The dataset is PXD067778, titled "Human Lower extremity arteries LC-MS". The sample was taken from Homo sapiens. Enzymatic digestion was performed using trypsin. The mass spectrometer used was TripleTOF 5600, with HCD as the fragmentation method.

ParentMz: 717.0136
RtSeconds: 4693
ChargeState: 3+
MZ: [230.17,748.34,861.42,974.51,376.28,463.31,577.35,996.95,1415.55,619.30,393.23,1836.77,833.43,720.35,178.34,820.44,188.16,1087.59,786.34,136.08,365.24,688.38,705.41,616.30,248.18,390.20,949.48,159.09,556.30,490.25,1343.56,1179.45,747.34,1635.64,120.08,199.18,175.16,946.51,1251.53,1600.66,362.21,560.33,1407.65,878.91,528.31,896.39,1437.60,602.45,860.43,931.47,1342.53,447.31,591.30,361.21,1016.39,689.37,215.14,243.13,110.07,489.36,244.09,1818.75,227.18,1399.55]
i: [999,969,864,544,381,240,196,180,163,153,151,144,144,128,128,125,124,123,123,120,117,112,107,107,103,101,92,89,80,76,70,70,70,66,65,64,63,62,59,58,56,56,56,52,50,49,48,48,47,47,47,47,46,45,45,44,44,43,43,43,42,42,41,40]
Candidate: (+229.16)-YYWGGQYTWDMAK(+229.16) plus a sodium ion in place of a proton (+21.982 Da), site not determined
How sure: low
Observed mass: 2148.019 Da
Peak identities: 136.08 (immonium Y) | 159.09 (immonium W) | 230.17 (tag ion) | 365.24 (a1) | 376.28 (y1) | 393.23 (b1) | 447.31 (y2) | 528.31 (a2) | 556.30 (b2) | 878.91 (y12²⁺) | 1407.65 (y10)